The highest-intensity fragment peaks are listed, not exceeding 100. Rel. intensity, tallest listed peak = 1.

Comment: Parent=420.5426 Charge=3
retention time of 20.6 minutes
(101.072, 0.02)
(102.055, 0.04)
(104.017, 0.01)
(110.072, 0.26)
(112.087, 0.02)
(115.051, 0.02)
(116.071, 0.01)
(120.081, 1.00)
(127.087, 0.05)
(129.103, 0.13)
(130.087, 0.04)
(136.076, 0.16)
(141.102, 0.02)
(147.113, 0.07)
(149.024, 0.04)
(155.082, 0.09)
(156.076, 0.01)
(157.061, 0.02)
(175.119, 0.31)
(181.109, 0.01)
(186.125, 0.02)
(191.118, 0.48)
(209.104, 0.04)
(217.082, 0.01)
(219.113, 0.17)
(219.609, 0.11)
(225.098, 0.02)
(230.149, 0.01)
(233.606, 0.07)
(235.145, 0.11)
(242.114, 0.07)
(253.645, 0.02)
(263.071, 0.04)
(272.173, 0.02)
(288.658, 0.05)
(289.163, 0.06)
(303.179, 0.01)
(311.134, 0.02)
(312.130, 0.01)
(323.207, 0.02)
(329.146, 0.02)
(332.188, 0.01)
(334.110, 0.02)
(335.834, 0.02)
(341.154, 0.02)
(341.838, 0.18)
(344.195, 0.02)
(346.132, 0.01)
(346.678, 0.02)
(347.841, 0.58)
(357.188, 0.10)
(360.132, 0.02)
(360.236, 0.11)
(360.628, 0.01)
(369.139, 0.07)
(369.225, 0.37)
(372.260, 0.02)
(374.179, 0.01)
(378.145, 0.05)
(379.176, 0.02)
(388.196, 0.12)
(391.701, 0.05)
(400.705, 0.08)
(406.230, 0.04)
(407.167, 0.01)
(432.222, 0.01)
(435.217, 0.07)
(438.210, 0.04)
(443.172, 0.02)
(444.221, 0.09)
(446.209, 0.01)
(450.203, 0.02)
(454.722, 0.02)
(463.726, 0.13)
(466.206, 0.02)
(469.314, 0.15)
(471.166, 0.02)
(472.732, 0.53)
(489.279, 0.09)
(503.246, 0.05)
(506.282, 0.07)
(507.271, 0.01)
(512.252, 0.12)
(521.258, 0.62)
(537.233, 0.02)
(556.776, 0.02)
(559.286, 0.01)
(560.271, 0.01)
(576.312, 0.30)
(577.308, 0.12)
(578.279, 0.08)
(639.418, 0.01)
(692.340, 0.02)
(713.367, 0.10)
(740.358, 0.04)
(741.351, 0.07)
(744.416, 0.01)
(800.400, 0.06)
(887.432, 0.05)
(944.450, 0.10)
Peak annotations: 175.12 = y1 +R, 360.24 = y3 +GK, 489.28 = y4 +E, 576.31 = y5 +S, 288.66 = y5++, 713.37 = y6 +H, 357.19 = y6++, 800.40 = y7 +S, 400.71 = y7++, 887.43 = y8 +S, 444.22 = y8++, 944.45 = y9 +G, 472.73 = y9++, 521.26 = y10++ +P, 347.84 = y10+++, 556.78 = y11++ +A, 219.11 = b2 +FA, 559.29 = y5-NH3, 391.70 = y7-H2O++, 435.22 = y8-H2O++, 463.73 = y9-H2O++, 512.25 = y10-H2O++, 191.12 = a2, 127.09 = PG-CO internal, 155.08 = PG internal, 186.13 = GK internal, 217.08 = SE internal, 225.10 = SH internal, 242.11 = PGS internal, 312.13 = SSH internal, 329.15 = PGSS internal, 466.21 = PGSSH internal, 102.06 = imm. E, 110.07 = imm. H, 112.09 = imm. R-NH3, 120.08 = imm. F
Rank 1: FAPGSSHSEGKR
Certainty: 99%
Modified residues: none; Matched intensity: 66%; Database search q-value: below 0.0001; Measured neutral mass: 1258.606 Da; Residues whose order the peaks leave open: G10-K11
Further peaks fit a co-eluting peptide: M[Oxidation]DAHPPR [z=2] - 263.07 = b2, 272.17 = y2, 334.11 = b3, 369.23 = y3, 471.17 = b4, 506.28 = y4

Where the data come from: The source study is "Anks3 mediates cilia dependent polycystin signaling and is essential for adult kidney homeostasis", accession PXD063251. Source species: Mus musculus. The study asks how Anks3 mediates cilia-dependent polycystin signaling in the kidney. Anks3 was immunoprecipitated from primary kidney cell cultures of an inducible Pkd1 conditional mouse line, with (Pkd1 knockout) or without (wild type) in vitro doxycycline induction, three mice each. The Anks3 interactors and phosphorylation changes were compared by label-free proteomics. The sample: strain: Pkd1 flox/flox; Pax8rtTA; TetOCre; material: primary kidney cell culture; extract: anti-Anks3 immunoprecipitate, 75 kDa gel band. The digestion used trypsin. Mass spectrometer: Q Exactive Plus.